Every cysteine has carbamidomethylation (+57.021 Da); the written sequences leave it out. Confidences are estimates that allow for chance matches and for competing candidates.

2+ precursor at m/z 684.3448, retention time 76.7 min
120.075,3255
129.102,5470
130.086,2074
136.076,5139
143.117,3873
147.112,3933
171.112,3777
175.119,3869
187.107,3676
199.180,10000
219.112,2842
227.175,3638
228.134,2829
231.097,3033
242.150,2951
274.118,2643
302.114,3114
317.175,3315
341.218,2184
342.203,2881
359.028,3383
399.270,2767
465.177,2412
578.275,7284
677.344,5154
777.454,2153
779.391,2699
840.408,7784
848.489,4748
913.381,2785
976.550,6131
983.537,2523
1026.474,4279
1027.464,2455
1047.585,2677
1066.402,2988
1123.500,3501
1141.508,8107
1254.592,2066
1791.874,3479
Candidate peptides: no confident match
Measured neutral mass: 1366.675 Da

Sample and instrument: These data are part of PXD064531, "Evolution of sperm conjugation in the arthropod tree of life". The sample: organism: Cuerna striata; material: spermatostyles (pooled from several males); extract: SDS-PAGE gel slice, in-gel tryptic digest; fraction: gel slice 3. Digest: trypsin. Source instrument: Orbitrap Fusion Lumos.